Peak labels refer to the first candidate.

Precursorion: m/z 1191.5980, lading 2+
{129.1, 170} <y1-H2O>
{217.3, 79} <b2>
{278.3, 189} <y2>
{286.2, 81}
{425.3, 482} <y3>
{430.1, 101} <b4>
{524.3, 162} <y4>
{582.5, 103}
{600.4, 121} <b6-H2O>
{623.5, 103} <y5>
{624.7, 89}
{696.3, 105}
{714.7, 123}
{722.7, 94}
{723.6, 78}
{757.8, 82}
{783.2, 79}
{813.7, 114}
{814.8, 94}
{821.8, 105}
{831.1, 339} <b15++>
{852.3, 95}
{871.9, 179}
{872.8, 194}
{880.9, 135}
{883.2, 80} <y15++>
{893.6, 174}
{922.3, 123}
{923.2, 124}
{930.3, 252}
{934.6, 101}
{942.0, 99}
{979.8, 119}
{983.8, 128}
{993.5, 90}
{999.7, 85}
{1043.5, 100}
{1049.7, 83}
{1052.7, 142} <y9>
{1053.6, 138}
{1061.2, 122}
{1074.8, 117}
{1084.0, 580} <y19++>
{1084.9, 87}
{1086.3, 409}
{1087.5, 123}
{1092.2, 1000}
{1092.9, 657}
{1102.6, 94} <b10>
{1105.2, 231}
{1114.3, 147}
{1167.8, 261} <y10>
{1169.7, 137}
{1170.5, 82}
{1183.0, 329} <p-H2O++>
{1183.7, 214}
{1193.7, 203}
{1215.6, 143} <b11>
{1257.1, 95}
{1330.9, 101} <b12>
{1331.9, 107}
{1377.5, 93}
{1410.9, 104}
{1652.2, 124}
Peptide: TDVNSTIKNEIDSQDVVVFMK - secure, 99%
Modifications: none | Mass error: +1.3 ppm | Cleavages seen: 11 of 20 | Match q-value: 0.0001 | Measured neutral mass: 2381.181 Da

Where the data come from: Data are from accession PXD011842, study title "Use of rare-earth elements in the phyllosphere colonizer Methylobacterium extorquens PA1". The biological material was derived from Methylorubrum extorquens PA1. Recorded for this sample: strain: PA1; material: bacterial cells. Protein cleavage by trypsin. The measurements used Orbitrap Fusion as the mass spectrometer and HCD for fragmentation. The fragment scans are low resolution (about ±0.5 m/z).